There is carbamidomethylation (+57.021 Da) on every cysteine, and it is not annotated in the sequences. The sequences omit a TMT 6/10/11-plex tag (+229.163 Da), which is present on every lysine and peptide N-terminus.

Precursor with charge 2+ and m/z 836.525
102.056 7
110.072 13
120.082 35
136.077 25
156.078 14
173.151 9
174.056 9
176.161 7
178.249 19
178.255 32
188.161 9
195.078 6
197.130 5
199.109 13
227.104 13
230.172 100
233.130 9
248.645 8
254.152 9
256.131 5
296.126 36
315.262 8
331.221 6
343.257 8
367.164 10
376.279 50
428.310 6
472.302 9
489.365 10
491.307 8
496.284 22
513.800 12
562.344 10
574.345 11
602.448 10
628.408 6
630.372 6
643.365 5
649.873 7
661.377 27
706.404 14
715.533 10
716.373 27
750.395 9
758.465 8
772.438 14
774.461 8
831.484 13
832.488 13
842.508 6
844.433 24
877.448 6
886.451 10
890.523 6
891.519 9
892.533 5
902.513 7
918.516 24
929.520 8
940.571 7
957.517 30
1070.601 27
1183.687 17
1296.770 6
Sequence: LEQ[+0.9840]DQLLLLK
Posterior probability: 0.95
Could also be: none
Modifications: deamidation on Q3
Chemical formula: C71[13C]8H136N14[15N]2O22
Calculated monoisotopic mass: 1671.0224 Da
Bond coverage: 8 of 9
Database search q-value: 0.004
Protein match: Methyl-accepting chemotaxis sensory transducer (Dhaf_4393, B8FVJ6)
Residues whose order the peaks leave open: Q3-D4
Explained peaks:
102.06  immonium E
230.17  intact tag
315.26  a1
343.26  b1
376.28  y1
472.30  b2
489.37  y2
602.45  y3
715.53  y4
716.37  b4
844.43  b5
929.52  a6
957.52  b6
1070.60  b7
1183.69  b8
1296.77  b9

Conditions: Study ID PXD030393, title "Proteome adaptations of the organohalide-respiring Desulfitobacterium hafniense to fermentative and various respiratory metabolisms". The material is from Desulfitobacterium hafniense DCB-2. Proteolysis: trypsin. For these measurements the instrument was Orbitrap Fusion Lumos and fragmentation was done by HCD.